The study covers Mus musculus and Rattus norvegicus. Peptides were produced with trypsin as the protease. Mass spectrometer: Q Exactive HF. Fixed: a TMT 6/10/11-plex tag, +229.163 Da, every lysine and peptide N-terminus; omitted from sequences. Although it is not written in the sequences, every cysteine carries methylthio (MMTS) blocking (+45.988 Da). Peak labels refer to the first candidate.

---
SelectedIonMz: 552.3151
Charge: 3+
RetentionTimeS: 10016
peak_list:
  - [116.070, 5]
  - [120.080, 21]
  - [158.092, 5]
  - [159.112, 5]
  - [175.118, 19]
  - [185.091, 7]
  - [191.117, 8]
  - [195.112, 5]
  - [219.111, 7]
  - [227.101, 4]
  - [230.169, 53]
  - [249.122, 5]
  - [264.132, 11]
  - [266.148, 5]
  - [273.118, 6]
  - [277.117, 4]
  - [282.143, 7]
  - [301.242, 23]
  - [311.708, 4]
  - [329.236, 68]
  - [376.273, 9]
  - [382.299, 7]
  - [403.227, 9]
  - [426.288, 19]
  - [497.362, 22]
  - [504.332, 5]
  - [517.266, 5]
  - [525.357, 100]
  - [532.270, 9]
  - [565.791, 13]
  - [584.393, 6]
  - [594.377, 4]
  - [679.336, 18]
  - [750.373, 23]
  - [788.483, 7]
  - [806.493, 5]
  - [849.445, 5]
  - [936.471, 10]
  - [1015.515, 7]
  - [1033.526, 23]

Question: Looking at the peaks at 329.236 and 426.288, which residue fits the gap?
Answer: The gap is 97.052, which matches proline (P), residue mass 97.053.

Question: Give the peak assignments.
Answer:
120.08: imm. F
158.09: y1-17
175.12: y1
185.09: int. PS
191.12: int. AF-28
195.11: int. PP
219.11: int. AF
230.17: tag ion
249.12: int. FE-28
264.13: int. PPS-18
273.12: y2-17
277.12: int. FE
282.14: int. PPS
301.24: a1
329.24: b1
403.23: y3
426.29: b2
497.36: a3
517.27: y9(2+)
525.36: b3
532.27: y4
565.79: y10(2+)
679.34: y5
750.37: y6
788.48: b6-18
806.49: b6
849.45: y7
936.47: y8
1015.52: y9-18
1033.53: y9

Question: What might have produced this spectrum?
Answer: VPVPPSVAFELDR 99%

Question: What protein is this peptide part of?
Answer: Rho guanine nucleotide exchange factor 1 (Arhgef1, Q61210, Mus musculus), residues 110 to 122 (shared; other genes: 1).

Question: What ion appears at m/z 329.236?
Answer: What appears at m/z 329.236 is b1, namely the first residue (V), charge 1+.

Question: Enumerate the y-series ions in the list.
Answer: y1, y3, y4, y5, y6, y7, y8, y9 and y10.

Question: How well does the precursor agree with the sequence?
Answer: Calculated m/z 552.3170 implies an error of -3.5 ppm.